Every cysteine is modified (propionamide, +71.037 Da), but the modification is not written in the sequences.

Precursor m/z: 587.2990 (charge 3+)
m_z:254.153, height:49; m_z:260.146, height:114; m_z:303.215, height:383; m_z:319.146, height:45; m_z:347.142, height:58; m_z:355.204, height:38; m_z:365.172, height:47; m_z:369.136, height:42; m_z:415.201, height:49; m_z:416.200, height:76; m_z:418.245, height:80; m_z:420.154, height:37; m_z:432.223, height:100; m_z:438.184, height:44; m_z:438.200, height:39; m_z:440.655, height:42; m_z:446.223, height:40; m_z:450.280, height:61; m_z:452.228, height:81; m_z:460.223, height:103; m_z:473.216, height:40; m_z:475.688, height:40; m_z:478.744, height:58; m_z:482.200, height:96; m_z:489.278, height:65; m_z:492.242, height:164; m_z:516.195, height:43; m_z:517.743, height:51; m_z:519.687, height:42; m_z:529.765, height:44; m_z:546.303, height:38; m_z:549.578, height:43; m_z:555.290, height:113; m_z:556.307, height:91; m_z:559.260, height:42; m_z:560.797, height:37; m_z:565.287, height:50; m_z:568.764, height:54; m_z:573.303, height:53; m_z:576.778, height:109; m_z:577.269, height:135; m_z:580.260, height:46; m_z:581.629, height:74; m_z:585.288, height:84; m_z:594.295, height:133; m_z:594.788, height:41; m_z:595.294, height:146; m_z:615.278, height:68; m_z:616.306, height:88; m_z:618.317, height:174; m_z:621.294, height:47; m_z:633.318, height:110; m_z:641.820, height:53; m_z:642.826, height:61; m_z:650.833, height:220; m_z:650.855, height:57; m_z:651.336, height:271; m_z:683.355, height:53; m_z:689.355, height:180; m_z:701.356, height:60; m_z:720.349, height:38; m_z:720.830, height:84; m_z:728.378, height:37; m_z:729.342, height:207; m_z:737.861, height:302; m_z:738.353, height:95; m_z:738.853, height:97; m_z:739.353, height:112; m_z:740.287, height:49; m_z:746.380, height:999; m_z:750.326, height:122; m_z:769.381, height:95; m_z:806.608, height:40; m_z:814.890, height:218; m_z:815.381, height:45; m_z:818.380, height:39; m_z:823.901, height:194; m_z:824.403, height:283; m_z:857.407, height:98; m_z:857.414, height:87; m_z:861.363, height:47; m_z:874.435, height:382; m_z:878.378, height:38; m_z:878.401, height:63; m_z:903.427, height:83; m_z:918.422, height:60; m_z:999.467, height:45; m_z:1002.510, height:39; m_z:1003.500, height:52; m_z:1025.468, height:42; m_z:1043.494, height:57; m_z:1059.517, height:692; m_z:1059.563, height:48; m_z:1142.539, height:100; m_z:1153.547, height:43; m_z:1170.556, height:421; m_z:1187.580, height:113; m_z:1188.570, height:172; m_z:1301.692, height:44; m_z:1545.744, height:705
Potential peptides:
1. LTACLQGQQGAEADKR - confident, 99%
Formula: C71H122N24O26S
Calculated monoisotopic mass: 1758.8683 Da
Bond coverage: 14 of 15
Taxon: Homo sapiens
Residues the ladder does not order: K15-R16
Peaks accounted for: y2 = 303.215, y3 = 418.245, y4 = 489.278, y5 = 618.317, y6 = 689.355, y7 = 746.380, y8 = 874.435, y9 = 1002.510, y10 = 1059.517, y11 = 1187.580, y11²⁺ = 594.295, y12²⁺ = 650.833, y13²⁺ = 737.861, y13³⁺ = 492.242, y14 = 1545.744, y15²⁺ = 823.901, b4 = 460.223, b5 = 573.303, b6 = 701.356, y7-H2O = 728.378, y7-NH3 = 729.342, y8-NH3 = 857.414, y11-NH3 = 1170.556, y11-H2O²⁺ = 585.288, y12-H2O²⁺ = 641.820, y15-H2O²⁺ = 814.890, y15-NH3²⁺ = 815.381, b5-H2O = 555.290, b6-H2O = 683.355, parent-NH3³⁺ = 581.629, internal-CLQG = 473.216, y12²⁺ 13C = 651.336, y15²⁺ 13C = 824.403

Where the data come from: Species of origin: Homo sapiens. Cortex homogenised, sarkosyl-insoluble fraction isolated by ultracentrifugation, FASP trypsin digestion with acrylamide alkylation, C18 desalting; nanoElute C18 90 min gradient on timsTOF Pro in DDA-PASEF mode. Experimental condition: material: cerebral cortex; clinical group: chronic traumatic encephalopathy; extract: sarkosyl-insoluble fraction. Digested with trypsin. The mass spectrometer used for acquisition was timsTOF Pro.